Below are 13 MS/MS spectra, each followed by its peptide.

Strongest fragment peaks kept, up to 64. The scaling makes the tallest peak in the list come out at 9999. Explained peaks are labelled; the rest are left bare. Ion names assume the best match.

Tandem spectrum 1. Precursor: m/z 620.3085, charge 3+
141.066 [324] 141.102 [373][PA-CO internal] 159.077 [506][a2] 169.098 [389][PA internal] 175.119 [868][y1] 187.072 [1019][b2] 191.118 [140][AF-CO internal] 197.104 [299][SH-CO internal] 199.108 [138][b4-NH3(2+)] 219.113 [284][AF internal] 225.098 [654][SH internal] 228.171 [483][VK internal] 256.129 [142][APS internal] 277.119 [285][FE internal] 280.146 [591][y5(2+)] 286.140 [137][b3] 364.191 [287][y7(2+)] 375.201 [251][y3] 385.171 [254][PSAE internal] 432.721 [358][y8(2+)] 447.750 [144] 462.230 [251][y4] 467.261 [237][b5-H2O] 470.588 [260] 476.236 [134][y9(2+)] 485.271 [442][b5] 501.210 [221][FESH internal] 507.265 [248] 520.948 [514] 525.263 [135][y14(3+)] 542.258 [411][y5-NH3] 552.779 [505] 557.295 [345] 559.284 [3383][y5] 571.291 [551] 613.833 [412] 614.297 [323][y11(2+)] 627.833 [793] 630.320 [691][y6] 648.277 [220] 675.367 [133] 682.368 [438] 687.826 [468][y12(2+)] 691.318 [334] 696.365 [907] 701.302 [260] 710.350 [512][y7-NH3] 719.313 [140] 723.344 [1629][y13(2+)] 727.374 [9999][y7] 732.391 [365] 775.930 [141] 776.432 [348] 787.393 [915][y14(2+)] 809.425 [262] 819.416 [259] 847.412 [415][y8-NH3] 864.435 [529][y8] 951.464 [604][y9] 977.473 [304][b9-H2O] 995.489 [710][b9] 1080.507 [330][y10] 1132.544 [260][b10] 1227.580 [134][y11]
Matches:
- GEVKAFFESHPAPSAER - 99%
Chemical formula: C83H123N23O26 | Intensity explained: 79% | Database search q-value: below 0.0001 | Measured neutral mass: 1857.904 Da | Stretches of unproven order: G1-E2, A15-E16

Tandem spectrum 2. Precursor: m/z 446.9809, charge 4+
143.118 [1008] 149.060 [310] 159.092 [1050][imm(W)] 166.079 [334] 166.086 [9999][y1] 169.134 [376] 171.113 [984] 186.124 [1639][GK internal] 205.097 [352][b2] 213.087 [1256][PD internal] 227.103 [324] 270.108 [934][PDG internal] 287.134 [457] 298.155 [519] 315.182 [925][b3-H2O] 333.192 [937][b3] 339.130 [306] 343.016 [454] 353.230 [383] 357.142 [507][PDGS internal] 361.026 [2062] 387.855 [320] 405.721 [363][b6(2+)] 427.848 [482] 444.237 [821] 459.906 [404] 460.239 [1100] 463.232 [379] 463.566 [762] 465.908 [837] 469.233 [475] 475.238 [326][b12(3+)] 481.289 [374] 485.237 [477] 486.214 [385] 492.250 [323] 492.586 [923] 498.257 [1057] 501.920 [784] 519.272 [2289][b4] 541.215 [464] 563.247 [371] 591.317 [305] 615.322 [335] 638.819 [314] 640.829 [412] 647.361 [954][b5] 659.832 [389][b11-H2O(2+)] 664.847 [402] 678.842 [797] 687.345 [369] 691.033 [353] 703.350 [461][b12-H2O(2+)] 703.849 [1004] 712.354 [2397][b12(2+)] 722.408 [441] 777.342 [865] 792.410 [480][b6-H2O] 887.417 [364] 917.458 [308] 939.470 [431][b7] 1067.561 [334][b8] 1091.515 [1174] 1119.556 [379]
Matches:
- FGKWKYEKPDGSPVF - 99%
Chemical formula: C87H121N19O22 | Intensity explained: 50% | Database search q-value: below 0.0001 | Measured neutral mass: 1783.894 Da | Stretches of unproven order: F1-G2, P9-S12, P13-V14

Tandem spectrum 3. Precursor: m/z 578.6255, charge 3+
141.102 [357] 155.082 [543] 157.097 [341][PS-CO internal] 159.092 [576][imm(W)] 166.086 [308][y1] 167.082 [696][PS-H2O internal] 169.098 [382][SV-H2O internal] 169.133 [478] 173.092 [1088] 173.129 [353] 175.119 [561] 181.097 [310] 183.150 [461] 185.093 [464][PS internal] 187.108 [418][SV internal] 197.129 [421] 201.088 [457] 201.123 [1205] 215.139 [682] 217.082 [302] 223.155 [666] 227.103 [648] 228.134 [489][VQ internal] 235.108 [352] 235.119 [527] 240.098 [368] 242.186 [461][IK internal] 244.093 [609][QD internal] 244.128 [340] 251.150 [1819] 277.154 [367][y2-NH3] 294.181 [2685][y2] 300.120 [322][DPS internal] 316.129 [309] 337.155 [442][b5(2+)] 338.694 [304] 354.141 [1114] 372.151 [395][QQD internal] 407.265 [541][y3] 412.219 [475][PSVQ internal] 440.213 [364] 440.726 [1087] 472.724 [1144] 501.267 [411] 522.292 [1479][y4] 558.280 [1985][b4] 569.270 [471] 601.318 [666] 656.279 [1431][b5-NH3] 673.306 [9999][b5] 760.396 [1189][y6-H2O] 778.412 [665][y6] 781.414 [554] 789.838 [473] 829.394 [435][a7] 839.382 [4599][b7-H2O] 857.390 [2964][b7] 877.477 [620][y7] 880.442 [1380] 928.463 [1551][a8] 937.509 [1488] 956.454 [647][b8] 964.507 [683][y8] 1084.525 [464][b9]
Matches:
- RTWNDPSVQQDIKF - 99%
Chemical formula: C77H116N22O24 | Intensity explained: 64% | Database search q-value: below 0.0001 | Measured neutral mass: 1732.855 Da | Stretches of unproven order: R1-N4

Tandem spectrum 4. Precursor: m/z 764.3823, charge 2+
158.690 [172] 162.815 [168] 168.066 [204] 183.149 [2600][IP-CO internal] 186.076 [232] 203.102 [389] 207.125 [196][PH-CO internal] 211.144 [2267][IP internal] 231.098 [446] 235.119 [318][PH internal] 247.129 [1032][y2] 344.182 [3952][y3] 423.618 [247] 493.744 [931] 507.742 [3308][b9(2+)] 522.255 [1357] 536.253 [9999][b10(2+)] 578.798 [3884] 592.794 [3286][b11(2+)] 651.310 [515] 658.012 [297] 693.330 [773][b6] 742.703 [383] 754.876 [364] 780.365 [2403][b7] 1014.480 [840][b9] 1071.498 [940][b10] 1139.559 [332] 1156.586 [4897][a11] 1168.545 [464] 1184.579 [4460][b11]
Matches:
- RGTSYQSPHGIPID - 90%
Chemical formula: C66H102N20O22 | Intensity explained: 80% | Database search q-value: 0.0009 | Measured neutral mass: 1526.750 Da | Stretches of unproven order: R1-Q6, P8-H9, I13-D14

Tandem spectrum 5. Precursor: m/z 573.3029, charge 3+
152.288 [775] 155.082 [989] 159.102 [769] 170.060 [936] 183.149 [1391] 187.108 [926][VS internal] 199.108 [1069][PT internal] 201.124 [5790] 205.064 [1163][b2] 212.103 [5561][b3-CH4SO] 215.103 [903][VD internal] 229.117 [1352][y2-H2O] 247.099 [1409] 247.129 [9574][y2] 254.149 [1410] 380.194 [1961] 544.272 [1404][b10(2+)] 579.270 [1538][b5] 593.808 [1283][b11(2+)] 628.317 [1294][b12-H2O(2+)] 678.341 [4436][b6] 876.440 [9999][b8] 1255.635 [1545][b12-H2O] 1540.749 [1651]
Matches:
- GM(ox)AFRVPTPNVSVVDL - 90%
Chemical formula: C76H124N20O23S | Intensity explained: 71% | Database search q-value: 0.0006 | Measured neutral mass: 1716.887 Da | Stretches of unproven order: G1-M2, A3-R5, P7-T8, P9-N10, S12-V14, D15-L16

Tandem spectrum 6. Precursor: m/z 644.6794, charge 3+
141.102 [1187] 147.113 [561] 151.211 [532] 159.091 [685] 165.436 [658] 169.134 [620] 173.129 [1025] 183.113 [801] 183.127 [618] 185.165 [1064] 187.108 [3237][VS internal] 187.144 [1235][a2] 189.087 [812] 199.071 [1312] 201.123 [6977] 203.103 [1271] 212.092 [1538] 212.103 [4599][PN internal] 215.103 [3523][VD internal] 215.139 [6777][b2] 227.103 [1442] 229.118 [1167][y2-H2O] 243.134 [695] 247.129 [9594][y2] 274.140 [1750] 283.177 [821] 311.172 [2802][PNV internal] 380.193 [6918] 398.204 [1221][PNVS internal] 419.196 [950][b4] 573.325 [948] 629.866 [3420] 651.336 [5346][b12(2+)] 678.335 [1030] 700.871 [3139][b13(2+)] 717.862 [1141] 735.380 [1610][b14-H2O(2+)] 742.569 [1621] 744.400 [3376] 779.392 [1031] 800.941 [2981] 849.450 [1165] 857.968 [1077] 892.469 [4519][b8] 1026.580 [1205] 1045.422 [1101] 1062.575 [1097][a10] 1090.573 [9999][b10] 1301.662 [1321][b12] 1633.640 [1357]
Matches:
- LTGM(ox)AFRVPTPNVSVVDL - 90%
Chemical formula: C86H142N22O26S | Intensity explained: 54% | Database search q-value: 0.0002 | Measured neutral mass: 1931.016 Da | Stretches of unproven order: L1-T2, G3-M4, A5-V8, P9-T10, P11-N12, S14-V16, D17-L18

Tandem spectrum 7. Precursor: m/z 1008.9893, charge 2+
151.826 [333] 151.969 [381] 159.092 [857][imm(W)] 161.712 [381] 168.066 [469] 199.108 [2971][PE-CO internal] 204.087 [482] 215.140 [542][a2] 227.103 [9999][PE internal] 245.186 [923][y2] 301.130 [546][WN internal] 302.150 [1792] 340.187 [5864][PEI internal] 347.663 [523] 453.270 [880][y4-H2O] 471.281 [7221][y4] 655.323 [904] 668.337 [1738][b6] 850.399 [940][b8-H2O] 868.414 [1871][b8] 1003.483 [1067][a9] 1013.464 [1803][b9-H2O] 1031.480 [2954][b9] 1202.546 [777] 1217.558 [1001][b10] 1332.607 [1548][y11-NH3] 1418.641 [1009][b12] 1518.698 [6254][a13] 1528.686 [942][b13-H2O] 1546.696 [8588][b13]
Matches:
- ELGRPDAEYWNSQPEIL - 90%
Chemical formula: C90H133N23O30 | Intensity explained: 91% | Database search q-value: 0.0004 | Measured neutral mass: 2015.964 Da | Stretches of unproven order: E1-D6, A7-E8, N11-S12, P14-E15

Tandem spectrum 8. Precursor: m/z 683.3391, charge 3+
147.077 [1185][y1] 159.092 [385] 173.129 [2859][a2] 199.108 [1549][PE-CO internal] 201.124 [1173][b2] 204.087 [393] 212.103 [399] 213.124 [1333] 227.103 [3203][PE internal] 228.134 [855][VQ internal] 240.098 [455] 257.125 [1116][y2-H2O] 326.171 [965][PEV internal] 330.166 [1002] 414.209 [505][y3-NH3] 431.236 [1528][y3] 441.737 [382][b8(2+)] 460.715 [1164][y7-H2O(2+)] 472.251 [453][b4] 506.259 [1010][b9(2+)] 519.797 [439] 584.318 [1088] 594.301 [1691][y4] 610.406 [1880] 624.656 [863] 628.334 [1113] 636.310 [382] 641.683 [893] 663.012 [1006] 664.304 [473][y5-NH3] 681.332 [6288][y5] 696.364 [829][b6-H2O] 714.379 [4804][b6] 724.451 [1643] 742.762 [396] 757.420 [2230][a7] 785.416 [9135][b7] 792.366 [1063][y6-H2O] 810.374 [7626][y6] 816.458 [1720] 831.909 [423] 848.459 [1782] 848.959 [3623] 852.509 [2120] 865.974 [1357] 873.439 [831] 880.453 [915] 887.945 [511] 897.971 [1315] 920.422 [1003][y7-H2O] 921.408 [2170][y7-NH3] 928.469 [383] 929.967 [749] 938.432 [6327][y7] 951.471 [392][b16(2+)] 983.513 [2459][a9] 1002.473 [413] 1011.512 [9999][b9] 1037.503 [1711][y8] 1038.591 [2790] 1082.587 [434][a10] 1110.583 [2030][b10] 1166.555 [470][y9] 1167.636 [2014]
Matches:
- LSRDLEAPEVQESYRQQ - 99%
Chemical formula: C86H138N26O32 | Intensity explained: 70% | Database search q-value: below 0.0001 | Measured neutral mass: 2046.995 Da | Stretches of unproven order: L1-S2, R3-D4, L5-E6, R15-Q16

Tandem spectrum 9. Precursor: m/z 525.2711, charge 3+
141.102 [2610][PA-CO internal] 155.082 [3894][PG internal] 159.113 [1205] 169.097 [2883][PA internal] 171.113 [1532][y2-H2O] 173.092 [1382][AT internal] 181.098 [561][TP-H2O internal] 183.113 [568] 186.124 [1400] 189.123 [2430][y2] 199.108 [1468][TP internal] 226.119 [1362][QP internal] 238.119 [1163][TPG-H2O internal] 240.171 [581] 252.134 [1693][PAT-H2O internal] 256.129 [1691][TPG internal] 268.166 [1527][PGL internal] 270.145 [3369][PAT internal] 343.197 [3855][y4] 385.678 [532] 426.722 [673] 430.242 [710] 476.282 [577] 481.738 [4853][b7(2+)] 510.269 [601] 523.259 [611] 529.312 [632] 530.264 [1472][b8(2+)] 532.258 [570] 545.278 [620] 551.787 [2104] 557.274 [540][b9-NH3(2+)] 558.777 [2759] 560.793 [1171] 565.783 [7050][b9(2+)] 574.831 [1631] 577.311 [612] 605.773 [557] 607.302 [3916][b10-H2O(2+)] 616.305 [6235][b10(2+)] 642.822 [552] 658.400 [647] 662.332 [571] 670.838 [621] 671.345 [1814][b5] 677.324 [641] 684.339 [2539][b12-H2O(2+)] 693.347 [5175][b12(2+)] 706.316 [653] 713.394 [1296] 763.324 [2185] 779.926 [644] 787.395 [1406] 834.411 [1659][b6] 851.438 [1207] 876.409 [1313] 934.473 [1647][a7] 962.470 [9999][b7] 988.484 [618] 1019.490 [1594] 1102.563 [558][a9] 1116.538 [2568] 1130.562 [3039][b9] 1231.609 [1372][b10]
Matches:
- KQREEYQPATPGLG - 99%
Chemical formula: C68H108N20O23 | Intensity explained: 71% | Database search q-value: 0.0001 | Measured neutral mass: 1572.791 Da | Stretches of unproven order: K1-E5, P11-G12, L13-G14

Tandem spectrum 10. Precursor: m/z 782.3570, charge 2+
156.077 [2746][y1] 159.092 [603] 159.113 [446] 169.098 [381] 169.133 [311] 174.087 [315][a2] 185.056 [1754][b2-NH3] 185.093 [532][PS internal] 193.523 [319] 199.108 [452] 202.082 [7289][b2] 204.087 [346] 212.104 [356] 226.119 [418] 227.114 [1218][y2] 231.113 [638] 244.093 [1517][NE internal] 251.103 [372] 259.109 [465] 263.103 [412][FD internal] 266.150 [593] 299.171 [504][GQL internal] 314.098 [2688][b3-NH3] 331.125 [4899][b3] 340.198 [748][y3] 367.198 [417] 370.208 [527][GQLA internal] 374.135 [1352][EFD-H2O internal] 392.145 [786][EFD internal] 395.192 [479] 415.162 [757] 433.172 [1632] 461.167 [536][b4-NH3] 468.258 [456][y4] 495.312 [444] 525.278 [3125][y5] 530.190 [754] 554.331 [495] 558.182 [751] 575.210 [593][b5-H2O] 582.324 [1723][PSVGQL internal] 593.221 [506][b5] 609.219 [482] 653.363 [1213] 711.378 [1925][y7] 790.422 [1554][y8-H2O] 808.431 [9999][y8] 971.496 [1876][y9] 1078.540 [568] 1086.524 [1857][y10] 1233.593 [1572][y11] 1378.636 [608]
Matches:
- SNEFDYPSVGQLAH - 99%
Chemical formula: C69H98N18O24 | Intensity explained: 79% | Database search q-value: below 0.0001 | Measured neutral mass: 1562.699 Da | Stretches of unproven order: S1-N2, S8-V9

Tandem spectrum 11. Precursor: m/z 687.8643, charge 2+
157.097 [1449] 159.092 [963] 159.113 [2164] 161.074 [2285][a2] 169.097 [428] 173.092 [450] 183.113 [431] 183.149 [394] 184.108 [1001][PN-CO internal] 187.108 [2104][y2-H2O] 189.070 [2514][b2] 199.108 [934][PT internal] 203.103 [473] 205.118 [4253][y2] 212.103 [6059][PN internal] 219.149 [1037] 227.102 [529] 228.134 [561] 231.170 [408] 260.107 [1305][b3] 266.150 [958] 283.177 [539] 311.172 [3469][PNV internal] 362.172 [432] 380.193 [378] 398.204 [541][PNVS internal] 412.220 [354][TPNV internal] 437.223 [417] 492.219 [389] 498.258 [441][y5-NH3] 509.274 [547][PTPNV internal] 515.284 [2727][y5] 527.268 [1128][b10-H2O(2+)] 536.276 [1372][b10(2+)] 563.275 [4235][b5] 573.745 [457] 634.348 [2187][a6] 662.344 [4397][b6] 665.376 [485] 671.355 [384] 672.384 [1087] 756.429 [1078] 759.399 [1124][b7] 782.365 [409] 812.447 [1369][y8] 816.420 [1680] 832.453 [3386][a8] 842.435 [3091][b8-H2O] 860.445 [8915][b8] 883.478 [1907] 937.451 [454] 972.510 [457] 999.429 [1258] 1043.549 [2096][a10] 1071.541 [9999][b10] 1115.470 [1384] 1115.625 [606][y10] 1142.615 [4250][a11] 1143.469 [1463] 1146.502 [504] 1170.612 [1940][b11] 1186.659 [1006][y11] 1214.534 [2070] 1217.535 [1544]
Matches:
- GMAFRVPTPNVSV - 99%
Chemical formula: C61H99N17O17S | Intensity explained: 73% | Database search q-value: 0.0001 | Measured neutral mass: 1373.714 Da | Stretches of unproven order: G1-M2, F4-R5, P9-N10, S12-V13

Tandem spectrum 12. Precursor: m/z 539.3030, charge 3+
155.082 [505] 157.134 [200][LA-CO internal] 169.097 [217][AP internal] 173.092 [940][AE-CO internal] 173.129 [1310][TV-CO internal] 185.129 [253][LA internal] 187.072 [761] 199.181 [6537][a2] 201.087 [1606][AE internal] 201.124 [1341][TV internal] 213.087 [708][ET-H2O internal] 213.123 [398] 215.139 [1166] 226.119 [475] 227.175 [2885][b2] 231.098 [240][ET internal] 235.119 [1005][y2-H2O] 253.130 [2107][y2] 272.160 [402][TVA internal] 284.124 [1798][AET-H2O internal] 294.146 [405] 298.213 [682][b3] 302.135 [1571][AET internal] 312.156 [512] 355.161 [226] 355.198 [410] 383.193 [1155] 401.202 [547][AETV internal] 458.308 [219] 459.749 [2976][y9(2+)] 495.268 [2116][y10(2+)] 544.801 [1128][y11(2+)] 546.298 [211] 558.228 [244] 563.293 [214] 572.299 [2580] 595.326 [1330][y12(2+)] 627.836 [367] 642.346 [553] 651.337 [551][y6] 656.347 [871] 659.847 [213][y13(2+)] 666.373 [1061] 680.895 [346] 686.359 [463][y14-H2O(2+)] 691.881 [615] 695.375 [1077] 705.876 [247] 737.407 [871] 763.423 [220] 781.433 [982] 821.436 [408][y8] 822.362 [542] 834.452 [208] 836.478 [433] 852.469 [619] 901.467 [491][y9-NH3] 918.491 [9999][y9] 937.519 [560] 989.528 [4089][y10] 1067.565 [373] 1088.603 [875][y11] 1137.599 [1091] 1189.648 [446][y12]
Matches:
- LLAETVAPAVRGANPH - 99%
Chemical formula: C71H118N22O21 | Intensity explained: 71% | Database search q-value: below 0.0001 | Measured neutral mass: 1614.887 Da | Stretches of unproven order: A9-V10, R11-N14, P15-H16

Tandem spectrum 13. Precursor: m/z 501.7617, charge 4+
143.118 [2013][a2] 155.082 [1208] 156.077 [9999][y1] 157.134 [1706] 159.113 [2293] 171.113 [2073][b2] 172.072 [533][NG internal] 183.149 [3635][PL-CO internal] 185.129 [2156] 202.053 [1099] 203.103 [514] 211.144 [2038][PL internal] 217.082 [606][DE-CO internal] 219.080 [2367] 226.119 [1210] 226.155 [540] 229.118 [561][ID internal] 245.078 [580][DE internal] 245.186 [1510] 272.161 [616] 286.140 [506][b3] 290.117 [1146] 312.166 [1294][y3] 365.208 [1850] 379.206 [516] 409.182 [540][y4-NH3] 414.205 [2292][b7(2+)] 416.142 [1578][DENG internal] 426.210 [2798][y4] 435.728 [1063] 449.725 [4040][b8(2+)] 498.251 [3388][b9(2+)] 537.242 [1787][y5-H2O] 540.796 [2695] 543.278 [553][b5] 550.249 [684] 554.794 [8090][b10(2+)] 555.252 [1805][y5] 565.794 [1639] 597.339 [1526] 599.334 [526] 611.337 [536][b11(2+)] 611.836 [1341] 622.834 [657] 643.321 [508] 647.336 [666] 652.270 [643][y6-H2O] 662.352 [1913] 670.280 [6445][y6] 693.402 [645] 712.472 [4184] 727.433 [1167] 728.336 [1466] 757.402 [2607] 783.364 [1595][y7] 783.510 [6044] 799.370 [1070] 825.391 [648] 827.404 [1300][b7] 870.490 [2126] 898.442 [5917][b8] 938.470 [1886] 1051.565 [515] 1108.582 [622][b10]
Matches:
- VADKEFHAPLIIDENGVH - 99%
Chemical formula: C90H138N24O28 | Intensity explained: 56% | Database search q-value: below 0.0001 | Measured neutral mass: 2003.018 Da | Stretches of unproven order: V1-A2, K4-E5, F6-H7, G16-V17

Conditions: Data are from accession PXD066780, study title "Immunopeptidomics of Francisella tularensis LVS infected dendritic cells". The study identifies MHC class II peptides from Francisella tularensis presented by mouse bone marrow-derived dendritic cells infected with the LVS strain or its dsbA deletion mutant, with lipopolysaccharide-stimulated uninfected cells as controls. It also compares the proteomes of in vitro cultured LVS and LVS dsbA mutant bacteria by label-free quantitation. Protease treatment was omitted before the peptides were measured. Instrument used: Q Exactive.